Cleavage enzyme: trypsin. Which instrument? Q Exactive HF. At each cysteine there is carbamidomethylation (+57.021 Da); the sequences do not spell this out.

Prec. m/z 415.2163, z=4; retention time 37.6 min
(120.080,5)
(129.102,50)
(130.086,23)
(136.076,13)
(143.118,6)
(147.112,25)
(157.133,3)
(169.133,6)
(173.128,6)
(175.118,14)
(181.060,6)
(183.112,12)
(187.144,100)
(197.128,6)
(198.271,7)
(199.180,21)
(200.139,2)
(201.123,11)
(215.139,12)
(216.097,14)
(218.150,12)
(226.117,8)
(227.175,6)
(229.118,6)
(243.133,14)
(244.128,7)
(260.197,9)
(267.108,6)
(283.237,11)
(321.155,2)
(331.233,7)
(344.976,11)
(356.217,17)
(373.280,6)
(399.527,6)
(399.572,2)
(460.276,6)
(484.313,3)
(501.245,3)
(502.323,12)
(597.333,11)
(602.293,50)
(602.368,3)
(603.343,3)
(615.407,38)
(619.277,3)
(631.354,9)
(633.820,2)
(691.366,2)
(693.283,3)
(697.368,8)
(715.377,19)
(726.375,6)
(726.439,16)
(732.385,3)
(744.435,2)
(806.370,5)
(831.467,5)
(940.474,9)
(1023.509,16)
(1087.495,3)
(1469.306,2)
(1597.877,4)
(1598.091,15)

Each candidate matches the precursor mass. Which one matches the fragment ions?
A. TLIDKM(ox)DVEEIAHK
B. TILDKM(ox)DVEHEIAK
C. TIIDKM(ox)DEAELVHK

Candidate B. Tally of matched b and y ions: 6 for A, 8 for B and 4 for C.

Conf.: 0.99
Peaks accounted for:
147.112,y1 +K
218.150,y2 +A
331.233,y3 +I
460.276,y4 +E
597.333,y5 +H
726.375,y6 +E
940.474,y8 +DV
215.139,b2 +TI
129.102,y1-H2O
130.086,y1-NH3
200.139,y2-H2O
201.123,y2-NH3
1023.509,y9-CH4SO
197.128,b2-H2O
187.144,a2